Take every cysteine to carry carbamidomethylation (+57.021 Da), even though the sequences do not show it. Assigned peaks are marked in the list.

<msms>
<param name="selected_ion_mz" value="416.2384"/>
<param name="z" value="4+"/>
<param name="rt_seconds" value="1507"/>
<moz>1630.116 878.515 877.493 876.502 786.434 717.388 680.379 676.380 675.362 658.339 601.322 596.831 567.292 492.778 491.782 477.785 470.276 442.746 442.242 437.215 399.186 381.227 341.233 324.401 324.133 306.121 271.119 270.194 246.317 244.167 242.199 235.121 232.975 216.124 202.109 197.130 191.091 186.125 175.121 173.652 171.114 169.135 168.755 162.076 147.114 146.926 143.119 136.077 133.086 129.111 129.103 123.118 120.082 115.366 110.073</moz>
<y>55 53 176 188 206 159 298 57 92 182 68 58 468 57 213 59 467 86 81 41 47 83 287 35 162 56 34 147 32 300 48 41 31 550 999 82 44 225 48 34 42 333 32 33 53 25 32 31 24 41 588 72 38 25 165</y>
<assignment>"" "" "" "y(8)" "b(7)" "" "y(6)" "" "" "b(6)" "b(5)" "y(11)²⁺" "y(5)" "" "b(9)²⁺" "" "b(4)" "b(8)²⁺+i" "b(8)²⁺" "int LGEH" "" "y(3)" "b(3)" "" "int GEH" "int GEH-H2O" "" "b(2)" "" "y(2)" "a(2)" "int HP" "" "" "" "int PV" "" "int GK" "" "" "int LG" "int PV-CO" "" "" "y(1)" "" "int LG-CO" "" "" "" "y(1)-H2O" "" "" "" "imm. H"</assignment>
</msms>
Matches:
1. RIAEMGKPVLGEHPK | secure, 99%
Modifications: none
Monoisotopic mass: 1660.9083 Da
Mass error: +9.7 ppm
Share of listed intensity explained: 63%
Organism: Homo sapiens
Stretches of unproven order: R1-I2, G11-E12

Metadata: Sample: Homo sapiens. For digestion, trypsin was used. Note that fragmentation was by HCD.